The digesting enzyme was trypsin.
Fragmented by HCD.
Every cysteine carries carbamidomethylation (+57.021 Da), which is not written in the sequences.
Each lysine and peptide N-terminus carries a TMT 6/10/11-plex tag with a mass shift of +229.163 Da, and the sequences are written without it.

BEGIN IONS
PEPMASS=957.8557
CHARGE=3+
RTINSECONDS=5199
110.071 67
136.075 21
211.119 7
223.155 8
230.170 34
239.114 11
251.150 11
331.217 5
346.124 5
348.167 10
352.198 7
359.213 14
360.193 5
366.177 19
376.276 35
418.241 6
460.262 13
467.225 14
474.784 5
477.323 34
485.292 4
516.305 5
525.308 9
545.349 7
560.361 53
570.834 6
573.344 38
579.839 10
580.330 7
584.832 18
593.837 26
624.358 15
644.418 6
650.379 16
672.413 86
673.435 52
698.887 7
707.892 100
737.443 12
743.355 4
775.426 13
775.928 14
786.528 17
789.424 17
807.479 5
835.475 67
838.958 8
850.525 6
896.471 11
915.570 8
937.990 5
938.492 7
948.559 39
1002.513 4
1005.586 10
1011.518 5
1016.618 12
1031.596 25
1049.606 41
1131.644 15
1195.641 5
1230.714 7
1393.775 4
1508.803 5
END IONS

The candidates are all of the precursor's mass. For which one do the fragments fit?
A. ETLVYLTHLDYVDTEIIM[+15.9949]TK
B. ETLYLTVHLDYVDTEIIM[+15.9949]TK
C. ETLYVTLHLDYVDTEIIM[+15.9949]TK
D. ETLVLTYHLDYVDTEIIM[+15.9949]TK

ETLVYLTHLDYVDTEIIM[+15.9949]TK (A). Matches among the b and y ions: 20 for A, 17 for B, 18 for C and 18 for D.

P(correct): 99%
Identified fragments: imm. H (110.071), imm. Y (136.075), internal-TH-CO (211.119), internal-HL-CO (223.155), whole tag (230.170), internal-TH (239.114), internal-HL (251.150), a1+ (331.217), internal-DTE (346.124), internal-LTH (352.198), b1+ (359.213), internal-HLD (366.177), y1+ (376.276), b2+ (460.262), internal-THLD (467.225), y2+ (477.323), a3+ (545.349), y3-CH4SO+ (560.361), b3+ (573.344), b8-H2O++ (584.832), b8++ (593.837), y3+ (624.358), a4+ (644.418), b9++ (650.379), b4+ (672.413), b10-H2O++ (698.887), b10++ (707.892), y4+ (737.443), y5-CH4SO+ (786.528), b11++ (789.424), a5+ (807.479), b5+ (835.475), b12++ (838.958), y5+ (850.525), b13++ (896.471), y6-CH4SO+ (915.570), b14-H2O++ (937.990), b14-H2O++ isotope (938.492), b6+ (948.559), b15-H2O++ (1002.513), b15++ (1011.518), y7-CH4SO+ (1016.618), b7-H2O+ (1031.596), b7+ (1049.606), y8-CH4SO+ (1131.644), y8+ (1195.641), y9-CH4SO+ (1230.714), y10-CH4SO+ (1393.775), y11-CH4SO+ (1508.803)